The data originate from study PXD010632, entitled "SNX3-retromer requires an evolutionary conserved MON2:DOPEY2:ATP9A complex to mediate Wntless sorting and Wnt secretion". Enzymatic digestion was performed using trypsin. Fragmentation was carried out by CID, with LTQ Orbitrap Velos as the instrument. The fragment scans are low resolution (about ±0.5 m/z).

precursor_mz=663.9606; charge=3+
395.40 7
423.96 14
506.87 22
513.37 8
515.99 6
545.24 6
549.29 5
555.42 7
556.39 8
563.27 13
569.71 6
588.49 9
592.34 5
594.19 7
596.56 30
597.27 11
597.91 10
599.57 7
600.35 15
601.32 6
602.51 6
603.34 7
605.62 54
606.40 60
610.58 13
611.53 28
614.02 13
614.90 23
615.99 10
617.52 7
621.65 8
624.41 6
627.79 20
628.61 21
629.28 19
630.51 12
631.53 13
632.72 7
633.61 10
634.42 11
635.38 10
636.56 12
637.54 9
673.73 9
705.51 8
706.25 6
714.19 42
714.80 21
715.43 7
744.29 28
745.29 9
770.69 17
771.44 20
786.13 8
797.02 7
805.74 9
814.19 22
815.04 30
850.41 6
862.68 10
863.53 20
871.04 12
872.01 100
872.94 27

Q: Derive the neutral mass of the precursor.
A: It is 1988.860 Da, since (m/z − 1.00728) × 3 gives that value.

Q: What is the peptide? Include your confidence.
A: SC(cam)DSLNNR(+10)C(cam)EGSSVQTR(+10) (secure)

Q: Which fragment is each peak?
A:
872.01  y15^2
714.19  y12^2
744.29  y7
600.35  y5 or y10^2
563.27  b5
745.29  y7 M+1
513.37  y4
545.24  b5-H2O

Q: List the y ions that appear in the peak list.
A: y4, y7, y12 and y15.